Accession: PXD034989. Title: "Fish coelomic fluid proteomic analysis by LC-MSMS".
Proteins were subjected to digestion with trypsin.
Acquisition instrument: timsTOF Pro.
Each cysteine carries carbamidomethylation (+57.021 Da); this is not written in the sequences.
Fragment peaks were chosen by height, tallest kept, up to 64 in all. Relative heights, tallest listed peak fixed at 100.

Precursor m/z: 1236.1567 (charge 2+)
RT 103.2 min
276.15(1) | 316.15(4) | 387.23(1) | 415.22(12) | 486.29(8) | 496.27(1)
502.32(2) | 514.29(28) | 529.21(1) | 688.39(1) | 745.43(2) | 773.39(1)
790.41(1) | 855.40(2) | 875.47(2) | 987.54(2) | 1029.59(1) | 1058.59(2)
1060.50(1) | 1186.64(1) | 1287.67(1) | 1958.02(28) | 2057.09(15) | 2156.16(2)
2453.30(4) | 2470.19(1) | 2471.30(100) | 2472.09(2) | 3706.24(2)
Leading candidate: SDLVVPDEGFLLQALEGWIIEK [fairly high]
Modified residues: none; Elemental formula: C115H179N25O35; Mass error: -0.3 ppm; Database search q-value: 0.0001; Measured neutral mass: 2470.299 Da
Explained peaks:
276.15 → y2+
502.32 → y4+
688.39 → y5+
745.43 → y6+
987.54 → y8+
1058.59 → y9+
1186.64 → y10+
1958.02 → y17+
2057.09 → y18+
2156.16 → y19+
316.15 → b3+
415.22 → b4+
514.29 → b5+
855.40 → b8+
496.27 → b5-H2O+
486.29 → a5+
2471.30 → prec+